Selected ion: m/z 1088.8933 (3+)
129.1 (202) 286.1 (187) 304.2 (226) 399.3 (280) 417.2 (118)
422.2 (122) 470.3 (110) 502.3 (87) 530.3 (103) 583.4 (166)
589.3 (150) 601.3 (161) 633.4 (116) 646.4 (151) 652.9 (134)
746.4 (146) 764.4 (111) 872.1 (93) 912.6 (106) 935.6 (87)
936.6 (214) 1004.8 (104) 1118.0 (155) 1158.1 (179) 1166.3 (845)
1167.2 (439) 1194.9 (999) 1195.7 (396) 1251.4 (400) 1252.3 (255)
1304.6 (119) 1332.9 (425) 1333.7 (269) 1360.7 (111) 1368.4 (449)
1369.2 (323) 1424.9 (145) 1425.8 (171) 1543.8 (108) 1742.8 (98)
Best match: MATLLAYLGPPEHKPVADTHWSSLNLTSSK
Confidence in the match: 0.99
Other possibilities: none in contention
PTMs: none
Formula: C147H230N38O44S
Calculated monoisotopic mass: 3263.6649 Da
Matched intensity: 67%
Backbone bonds with an ion: 13 of 29
From protein: Neurofibromin (NF1, P21359)
Location: 1539-1568
Observed mass: 3263.658 Da
Matched peaks: y22++ 1194.9, y21++ 1166.3, y25++ 1368.4, y24++ 1332.9, y23++ 1251.4, b4-H2O 399.3, b3 304.2, y9 936.6, y1-H2O 129.1, b3-H2O 286.1, b6-H2O 583.4, b6 601.3, y20++ 1118.0, b7-H2O 746.4, y26++ 1424.9, y4 422.2, b4 417.2, y12 1360.7, b7 764.4, y25+++ 912.6, y18++ 1004.8, b5 530.3, y16 1742.8, y16++ 872.1, a5 502.3

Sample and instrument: The sample was sourced from Homo sapiens. Recorded for this sample: strain: HEK; material: cell lysate; extract: GFP-Trap immunoprecipitation, on-bead trypsin/LysC digest; time: 2 days after transfection. Protein cleavage by trypsin. Acquired on Orbitrap Fusion with HCD. Low-resolution MS/MS; allow 0.5 m/z on fragment masses.